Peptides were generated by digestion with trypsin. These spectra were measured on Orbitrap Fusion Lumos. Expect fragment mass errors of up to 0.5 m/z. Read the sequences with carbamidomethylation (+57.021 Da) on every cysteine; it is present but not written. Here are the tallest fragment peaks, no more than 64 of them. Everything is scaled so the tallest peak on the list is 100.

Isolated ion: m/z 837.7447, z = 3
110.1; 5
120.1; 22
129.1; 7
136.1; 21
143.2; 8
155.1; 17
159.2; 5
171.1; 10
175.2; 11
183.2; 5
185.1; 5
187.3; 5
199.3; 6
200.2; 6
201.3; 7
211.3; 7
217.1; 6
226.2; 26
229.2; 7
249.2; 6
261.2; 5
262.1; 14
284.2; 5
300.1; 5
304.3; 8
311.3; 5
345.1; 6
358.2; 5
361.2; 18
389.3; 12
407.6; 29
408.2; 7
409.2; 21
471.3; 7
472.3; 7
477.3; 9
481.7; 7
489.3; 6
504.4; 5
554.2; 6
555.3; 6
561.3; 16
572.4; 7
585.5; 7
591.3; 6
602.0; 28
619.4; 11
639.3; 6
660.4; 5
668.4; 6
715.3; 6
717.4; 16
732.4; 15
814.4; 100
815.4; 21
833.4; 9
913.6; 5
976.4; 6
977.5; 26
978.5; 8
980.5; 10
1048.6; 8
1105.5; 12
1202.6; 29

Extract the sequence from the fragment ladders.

The precursor has m/z 837.7447 and charge 3+, which gives a neutral mass of 2510.212 Da.

y-ion ladder, read starting at the C-terminus, from H2O plus a proton (19.018):
y1 175.2: +156.2 = R
y2 304.3: +129.1 = E
y4 504.4: +200.1 = a mass that would fit A + E, or L/I + S, or T + V
y5 561.3: +56.9 = G
y6 660.4: +99.1 = V
y7 717.4: +57.0 = G
y8 814.4: +97.0 = P
y9 977.5: +163.1 = Y
y10 1048.6: +71.1 = A
y11 1105.5: +56.9 = G
y12 1202.6: +97.1 = P
From the last y ion to the intact peptide (MH+): 1308.6 = a gap that this step does not resolve

b ions: N-terminus first, starting mass one proton (1.007):
b2 262.1: +261.1 = a mass that would fit C(+57.02) + T, or F + N, or M(+15.99) + N
b3 409.2: +147.1 = a mass that would fit F, or M(+15.99)
b5 619.4: +210.2 = a mass that would fit L/I + P
b6 732.4: +113.0 = L/I
b7 833.4: +101.0 = T
b8 980.5: +147.1 = F

From b 980.5, y 1202.6 and the neutral mass: 329.1 = a gap that this step does not resolve

From these steps alone: [gap 261.1][gap 147.1][gap 210.2]LTF[gap 329.1]PGAYPGVG[gap 200.1]ER. Each L may be isoleucine.

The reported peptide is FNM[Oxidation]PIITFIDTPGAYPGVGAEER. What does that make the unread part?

- FN: calculated 261.111, observed 261.1
- M[Oxidation]: calculated 147.035, observed 147.1
- PI: calculated 210.137, observed 210.2
- IDT: calculated 329.159, observed 329.1
- AE: calculated 200.080, observed 200.1
Total: 2510.215 Da calculated, 2510.212 Da from the precursor.

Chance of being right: 99%
Marked peaks:
ion	m/z
imm(F)	120.1
imm(Y)	136.1
y1	175.2
y3^2	217.1
b2	262.1
y2	304.3
b3	409.2
y4	504.4
y5	561.3
a5	591.3
y12^2	602.0
b5	619.4
y6	660.4
b6-17	715.3
y7	717.4
b6	732.4
y8	814.4
y8 iso1	815.4
b7	833.4
y9	977.5
y9 iso1	978.5
b8	980.5
y10	1048.6
y11	1105.5
y12	1202.6